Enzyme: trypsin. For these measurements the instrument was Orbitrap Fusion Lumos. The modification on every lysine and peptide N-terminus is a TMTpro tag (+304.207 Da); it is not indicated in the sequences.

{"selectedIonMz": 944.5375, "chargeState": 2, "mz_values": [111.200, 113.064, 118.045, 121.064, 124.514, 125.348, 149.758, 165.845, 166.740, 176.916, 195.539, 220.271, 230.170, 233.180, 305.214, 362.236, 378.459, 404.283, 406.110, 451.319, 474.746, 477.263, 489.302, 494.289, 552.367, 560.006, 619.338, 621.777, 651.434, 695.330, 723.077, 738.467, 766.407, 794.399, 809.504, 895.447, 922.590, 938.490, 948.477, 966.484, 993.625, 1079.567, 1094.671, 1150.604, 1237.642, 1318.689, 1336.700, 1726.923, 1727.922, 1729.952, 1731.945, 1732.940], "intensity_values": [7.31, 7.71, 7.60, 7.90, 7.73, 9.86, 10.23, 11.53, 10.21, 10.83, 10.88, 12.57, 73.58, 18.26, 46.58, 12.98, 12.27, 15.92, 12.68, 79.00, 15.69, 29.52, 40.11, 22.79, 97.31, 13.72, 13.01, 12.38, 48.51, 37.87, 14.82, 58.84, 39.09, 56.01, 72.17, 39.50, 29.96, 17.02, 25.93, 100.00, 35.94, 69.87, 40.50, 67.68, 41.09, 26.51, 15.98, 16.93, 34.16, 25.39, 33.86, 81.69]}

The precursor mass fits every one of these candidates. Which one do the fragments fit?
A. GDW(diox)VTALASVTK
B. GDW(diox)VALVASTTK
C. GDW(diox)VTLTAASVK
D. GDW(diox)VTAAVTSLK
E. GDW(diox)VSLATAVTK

Result: A, GDW(diox)VTALASVTK. Matched fragment ions of the b and y series: 18 for A, 8 for B, 8 for C, 12 for D and 10 for E.

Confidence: 90%
Fragment matches: intact tag = 305.214, b1 = 362.236, y1 = 451.319, b2 = 477.263, y2 = 552.367, y3 = 651.434, b3 = 695.330, y4 = 738.467, a4 = 766.407, b4 = 794.399, y5 = 809.504, b5 = 895.447, y6 = 922.590, a6 = 938.490, b6-H2O = 948.477, b6 = 966.484, y7 = 993.625, b7 = 1079.567, y8 = 1094.671, b8 = 1150.604, b9 = 1237.642, b10-H2O = 1318.689, b10 = 1336.700